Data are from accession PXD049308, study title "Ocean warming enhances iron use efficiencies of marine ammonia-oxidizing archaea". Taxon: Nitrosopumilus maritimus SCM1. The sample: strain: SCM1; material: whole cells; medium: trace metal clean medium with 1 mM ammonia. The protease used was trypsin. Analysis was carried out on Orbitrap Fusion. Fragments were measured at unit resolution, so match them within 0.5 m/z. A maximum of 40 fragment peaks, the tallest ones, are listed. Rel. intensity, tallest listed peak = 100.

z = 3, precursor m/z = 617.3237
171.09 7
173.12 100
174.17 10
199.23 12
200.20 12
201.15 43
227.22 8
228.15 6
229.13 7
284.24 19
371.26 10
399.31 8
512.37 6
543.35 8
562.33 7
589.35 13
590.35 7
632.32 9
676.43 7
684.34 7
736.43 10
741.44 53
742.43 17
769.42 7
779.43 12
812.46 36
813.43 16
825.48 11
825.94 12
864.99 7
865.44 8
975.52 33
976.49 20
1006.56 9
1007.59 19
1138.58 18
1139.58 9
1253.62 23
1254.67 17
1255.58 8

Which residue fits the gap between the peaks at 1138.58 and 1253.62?
The interval measures 115.04 and matches aspartate (D), residue mass 115.03.

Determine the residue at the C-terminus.
Lysine, written K.

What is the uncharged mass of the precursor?
Evaluating 3 × (m/z − 1.00728) gives 1848.949 Da.

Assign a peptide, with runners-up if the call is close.
TVLGLLDYYAPTHAGMK (confident)

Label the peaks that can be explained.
{"y5": 543.35, "y7": 741.44, "y8": 812.46, "y9": 975.52, "y10": 1138.58, "y11": 1253.62, "y15²⁺": 825.48, "b2": 201.15, "b4": 371.26, "a2": 173.12, "y7 13C": 742.43, "y8 13C": 813.43, "y9 13C": 976.49, "y10 13C": 1139.58, "y11 13C": 1254.67}

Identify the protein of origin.
Proton-translocating NADH-quinone oxidoreductase, chain L (Nmar_0285, A9A3Z7), residues 179 to 195.

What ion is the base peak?
The signal at m/z 173.12 corresponds to a2, namely the first 2 residues (TV), charge 1+, minus CO.

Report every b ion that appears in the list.
b2 and b4.

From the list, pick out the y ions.
y5, y7, y8, y9, y10, y11 and y15.